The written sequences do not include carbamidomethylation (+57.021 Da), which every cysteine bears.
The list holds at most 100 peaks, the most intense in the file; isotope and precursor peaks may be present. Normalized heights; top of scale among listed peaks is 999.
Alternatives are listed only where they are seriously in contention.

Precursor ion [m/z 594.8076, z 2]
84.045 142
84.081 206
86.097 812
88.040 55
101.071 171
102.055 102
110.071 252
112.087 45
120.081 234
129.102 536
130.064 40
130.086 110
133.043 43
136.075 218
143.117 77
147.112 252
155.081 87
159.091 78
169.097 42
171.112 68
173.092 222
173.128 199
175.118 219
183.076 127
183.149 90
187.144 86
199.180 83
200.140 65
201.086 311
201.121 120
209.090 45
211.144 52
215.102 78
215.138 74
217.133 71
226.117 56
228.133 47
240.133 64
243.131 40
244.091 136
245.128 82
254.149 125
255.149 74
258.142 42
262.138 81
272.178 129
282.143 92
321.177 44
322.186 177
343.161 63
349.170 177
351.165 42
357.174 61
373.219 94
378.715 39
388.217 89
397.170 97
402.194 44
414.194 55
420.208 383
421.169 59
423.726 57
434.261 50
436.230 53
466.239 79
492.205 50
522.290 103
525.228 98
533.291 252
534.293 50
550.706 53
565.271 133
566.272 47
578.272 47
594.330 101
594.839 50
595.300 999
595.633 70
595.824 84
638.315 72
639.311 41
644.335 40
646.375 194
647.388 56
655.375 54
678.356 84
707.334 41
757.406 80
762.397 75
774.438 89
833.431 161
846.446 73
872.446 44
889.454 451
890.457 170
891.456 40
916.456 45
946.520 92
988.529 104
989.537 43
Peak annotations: y(1)+ +K (147.112), y(2)+ +D (262.138), y(3)+ +S (349.170), y(4)+ +A (420.208), y(5)+ +I (533.291), y(6)+ +L (646.375), y(7)+ +Q (774.438), y(8)+ +D (889.454), y(9)+ +V (988.529), b(2)+ +EA (201.086), y(1)-H2O+ (129.102), y(1)-NH3+ (130.086), y(4)-H2O+ (402.194), y(5)-H2O++ (258.142), y(7)-NH3+ (757.406), y(7)-H2O++ (378.715), y(8)-H2O++ (436.230), b(2)-H2O+ (183.076), b(3)-H2O+ (282.143), b(4)-H2O+ (397.170), b(5)-H2O+ (525.228), b(6)-H2O+ (638.315), a(1)+ (102.055), a(2)+ (173.092), int VDQ (343.161), int DQL (357.174), int AVDQ (414.194), imm. E-H2O (84.045), imm. K-NH3 (84.081), imm. L/I (86.097), imm. D (88.040), imm. Q (101.071), y(5)+ isotope (534.293), y(8)+ isotope (890.457), y(8)+ 2nd isotope (891.456), y(9)+ isotope (989.537)
Match: EAVDQLIASDK - 0.99
PTMs: none; Calculated monoisotopic mass: 1187.6034 Da; Share of listed intensity explained: 48%; Residues whose order the peaks leave open: E1-A2

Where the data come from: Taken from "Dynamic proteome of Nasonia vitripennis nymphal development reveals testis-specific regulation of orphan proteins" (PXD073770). The sample was sourced from Nasonia vitripennis. The protease used was trypsin. The instrument was Q Exactive HF.